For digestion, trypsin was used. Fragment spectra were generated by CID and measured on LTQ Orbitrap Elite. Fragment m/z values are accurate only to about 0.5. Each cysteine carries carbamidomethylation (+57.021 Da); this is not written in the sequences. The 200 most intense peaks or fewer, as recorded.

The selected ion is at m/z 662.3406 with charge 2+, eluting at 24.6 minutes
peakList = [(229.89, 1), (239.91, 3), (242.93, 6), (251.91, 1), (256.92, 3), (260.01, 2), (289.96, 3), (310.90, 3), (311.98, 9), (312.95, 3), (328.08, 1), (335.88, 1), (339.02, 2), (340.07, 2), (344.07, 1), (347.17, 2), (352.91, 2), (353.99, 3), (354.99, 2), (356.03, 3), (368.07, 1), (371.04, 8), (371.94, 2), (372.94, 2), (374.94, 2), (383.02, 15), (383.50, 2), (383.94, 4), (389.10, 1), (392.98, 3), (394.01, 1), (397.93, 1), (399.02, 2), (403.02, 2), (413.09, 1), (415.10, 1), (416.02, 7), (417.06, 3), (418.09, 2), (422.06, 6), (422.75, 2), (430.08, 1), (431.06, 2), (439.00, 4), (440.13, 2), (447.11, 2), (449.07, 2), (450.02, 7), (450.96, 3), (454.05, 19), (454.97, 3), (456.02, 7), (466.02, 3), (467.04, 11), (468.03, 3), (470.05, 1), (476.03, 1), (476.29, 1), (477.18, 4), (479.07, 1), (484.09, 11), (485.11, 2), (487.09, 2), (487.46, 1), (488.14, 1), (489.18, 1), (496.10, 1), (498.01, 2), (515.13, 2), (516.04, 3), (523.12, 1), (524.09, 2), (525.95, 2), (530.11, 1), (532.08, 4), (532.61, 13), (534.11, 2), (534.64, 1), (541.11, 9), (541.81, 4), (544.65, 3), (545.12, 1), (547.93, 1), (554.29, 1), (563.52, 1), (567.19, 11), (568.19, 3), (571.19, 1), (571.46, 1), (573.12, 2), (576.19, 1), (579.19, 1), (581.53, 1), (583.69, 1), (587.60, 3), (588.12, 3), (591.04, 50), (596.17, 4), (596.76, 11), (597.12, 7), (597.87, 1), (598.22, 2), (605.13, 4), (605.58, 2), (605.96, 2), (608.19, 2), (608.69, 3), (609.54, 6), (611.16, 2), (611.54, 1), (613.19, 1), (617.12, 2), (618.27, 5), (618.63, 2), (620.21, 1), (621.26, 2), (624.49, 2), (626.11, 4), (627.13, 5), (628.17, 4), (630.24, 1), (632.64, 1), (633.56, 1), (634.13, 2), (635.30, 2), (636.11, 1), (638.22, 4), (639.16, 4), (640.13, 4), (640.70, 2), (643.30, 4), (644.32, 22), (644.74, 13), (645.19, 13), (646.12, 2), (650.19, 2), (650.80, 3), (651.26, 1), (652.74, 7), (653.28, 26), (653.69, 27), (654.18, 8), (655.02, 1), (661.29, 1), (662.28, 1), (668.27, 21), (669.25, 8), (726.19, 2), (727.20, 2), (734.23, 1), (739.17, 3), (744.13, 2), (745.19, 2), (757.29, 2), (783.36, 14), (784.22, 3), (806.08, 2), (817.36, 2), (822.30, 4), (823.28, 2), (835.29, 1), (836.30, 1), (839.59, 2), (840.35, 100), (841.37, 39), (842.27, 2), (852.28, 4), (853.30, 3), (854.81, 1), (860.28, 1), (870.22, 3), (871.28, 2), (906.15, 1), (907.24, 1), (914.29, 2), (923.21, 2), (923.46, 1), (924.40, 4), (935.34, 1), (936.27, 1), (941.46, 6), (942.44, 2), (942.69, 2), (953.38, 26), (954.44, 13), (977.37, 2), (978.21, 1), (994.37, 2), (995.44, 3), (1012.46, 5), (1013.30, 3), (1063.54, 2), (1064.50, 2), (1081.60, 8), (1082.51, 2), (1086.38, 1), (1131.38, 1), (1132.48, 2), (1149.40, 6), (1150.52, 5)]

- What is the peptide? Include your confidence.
  GGQQIGDTLAAHR
Probability correct: 0.99
Lower-ranked matches: n/a

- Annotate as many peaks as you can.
  242.93: b3; 311.98: y2; 353.99: b4-NH3; 371.04: b4; 371.94: b4 iso1; 383.02: y3; 454.05: y4; 454.97: y4 iso1; 466.02: b5-H2O; 467.04: b5-NH3; 468.03: b5-NH3 iso1; 484.09: b5; 485.11: b5 iso1; 524.09: b6-NH3; 541.11: b6; 567.19: y5; 568.19: y5 iso1; 638.22: b7-H2O; 653.28: prec-H2O++; 668.27: y6; 669.25: y6 iso1; 739.17: b8-H2O; 757.29: b8; 783.36: y7; 784.22: y7 iso1; 822.30: y8-H2O; 823.28: y8-H2O iso1; 840.35: y8; 841.37: y8 iso1; 852.28: b9-H2O; 870.22: b9; 871.28: b9 iso1; 924.40: b10-NH3; 953.38: y9; 954.44: y9 iso1; 994.37: b11-H2O; 995.44: b11-NH3; 1012.46: b11; 1013.30: b11 iso1; 1081.60: y10; 1082.51: y10 iso1; 1149.40: b12; 1150.52: b12 iso1